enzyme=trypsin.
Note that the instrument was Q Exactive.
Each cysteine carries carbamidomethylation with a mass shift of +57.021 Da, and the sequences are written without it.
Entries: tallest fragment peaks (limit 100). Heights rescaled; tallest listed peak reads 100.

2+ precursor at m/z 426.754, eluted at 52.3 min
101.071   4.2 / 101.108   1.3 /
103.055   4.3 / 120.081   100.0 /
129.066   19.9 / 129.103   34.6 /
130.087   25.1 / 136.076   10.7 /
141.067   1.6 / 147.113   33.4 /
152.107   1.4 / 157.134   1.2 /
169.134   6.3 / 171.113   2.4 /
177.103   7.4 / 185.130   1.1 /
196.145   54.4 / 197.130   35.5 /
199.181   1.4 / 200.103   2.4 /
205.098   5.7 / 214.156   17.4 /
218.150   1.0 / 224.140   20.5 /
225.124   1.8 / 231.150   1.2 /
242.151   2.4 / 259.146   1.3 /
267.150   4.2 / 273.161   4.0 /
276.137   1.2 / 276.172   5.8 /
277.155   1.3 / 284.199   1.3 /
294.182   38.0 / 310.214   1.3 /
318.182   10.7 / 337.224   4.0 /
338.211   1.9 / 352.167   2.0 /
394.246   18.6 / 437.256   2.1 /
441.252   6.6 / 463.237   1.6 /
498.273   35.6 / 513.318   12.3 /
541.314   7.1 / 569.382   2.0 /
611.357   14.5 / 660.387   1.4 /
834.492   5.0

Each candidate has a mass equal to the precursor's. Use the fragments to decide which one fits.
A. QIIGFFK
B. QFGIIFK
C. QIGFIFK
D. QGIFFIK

Answer: A
b and y ions matched in the spectrum: 6 for A, 3 for B, 4 for C and 1 for D.

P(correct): 0.99
Fragment assignments: 101.071 -> a1, 101.108 -> imm(K), 120.081 -> imm(F), 129.103 -> y1-H2O, 130.087 -> y1-NH3, 147.113 -> y1, 171.113 -> internal IG, 177.103 -> internal GF-CO, 205.098 -> internal GF, 214.156 -> a2, 224.140 -> b2-H2O, 225.124 -> b2-NH3, 242.151 -> b2, 276.172 -> y2-H2O, 277.155 -> y2-NH3, 284.199 -> internal IIG, 294.182 -> y2, 318.182 -> internal IGF, 337.224 -> b3-H2O, 338.211 -> b3-NH3, 352.167 -> internal GFF, 394.246 -> b4-H2O, 441.252 -> y3, 498.273 -> y4, 541.314 -> b5-H2O, 611.357 -> y5